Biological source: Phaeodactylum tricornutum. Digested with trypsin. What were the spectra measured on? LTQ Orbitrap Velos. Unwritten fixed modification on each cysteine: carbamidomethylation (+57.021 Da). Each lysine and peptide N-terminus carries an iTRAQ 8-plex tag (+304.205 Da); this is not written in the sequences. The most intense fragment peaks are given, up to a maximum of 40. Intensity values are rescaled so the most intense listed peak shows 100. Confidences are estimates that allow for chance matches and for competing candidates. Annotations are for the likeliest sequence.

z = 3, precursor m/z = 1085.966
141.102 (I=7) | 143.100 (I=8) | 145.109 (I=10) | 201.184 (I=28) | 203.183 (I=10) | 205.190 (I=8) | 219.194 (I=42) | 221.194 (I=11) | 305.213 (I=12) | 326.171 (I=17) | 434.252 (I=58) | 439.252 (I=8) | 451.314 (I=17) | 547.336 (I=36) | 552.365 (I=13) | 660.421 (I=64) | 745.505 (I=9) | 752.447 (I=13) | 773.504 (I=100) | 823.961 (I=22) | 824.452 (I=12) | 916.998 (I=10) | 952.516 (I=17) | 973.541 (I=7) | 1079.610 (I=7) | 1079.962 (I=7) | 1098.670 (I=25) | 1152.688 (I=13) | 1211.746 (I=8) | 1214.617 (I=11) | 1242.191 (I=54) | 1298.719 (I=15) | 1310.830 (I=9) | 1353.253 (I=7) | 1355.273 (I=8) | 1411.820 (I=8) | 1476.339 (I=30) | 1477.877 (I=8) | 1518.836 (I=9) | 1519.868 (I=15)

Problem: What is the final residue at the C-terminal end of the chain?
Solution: Residue: lysine (K).

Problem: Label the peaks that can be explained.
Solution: 305.21 whole tag; 326.17 int PID; 434.25 b1+; 439.25 int LPID; 451.31 y1+; 547.34 b2+; 552.37 y2+; 660.42 b3+; 745.51 a4+; 752.45 y4+; 773.50 b4+; 823.96 y9++; 917.00 y11++; 952.52 y6+; 973.54 y12++; 1079.61 y14++; 1079.96 precursor-H2O+++; 1098.67 b7+; 1152.69 b15++; 1211.75 b8+; 1214.62 y8+; 1242.19 y17++; 1298.72 y18++; 1310.83 b9+; 1355.27 y19++; 1411.82 y20++

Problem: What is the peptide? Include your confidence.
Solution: EILLPIDIVIADKFDAEAETK
Assignment confidence: confident, 99%

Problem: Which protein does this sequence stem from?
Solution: Phosphoglycerate kinase (PGK1, Q9M7P7), residues 303 to 323.

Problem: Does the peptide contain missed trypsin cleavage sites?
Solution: 1 missed, following K13.